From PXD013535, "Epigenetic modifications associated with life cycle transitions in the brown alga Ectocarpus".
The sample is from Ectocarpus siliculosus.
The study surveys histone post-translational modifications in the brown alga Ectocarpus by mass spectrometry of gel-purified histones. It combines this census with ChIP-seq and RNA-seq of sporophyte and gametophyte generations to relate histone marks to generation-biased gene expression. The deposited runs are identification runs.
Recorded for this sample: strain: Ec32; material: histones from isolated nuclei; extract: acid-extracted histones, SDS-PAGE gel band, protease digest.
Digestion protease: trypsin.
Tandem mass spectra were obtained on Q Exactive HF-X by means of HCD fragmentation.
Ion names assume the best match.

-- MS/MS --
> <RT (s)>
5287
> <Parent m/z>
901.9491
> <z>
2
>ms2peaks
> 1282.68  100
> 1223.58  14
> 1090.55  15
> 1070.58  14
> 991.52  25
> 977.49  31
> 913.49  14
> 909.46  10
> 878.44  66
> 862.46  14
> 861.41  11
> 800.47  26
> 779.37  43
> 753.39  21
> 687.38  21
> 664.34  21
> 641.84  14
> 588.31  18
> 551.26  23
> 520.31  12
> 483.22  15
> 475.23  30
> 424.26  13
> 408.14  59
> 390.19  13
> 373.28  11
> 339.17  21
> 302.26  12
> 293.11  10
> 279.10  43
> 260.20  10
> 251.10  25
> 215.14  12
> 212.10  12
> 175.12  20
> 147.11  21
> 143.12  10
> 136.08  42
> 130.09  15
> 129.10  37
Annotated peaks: y(1) +R at 175.12, y(4) +GNE at 475.23, y(5) +I at 588.31, y(6) +V at 687.38, y(7) +I at 800.47, y(10) +GNV at 1070.58, y(12) +PD at 1282.68, y(12)^2 at 641.84, b(2) +(fo)-SY at 279.10, b(3) +E at 408.14, a(2) at 251.10, int YE at 293.11, int PDGNV at 483.22, imm Y at 136.08
Peptide: (fo)-SYELPDGNVIVIGNER
Confidence: 0.80
Measured neutral mass: 1801.884 Da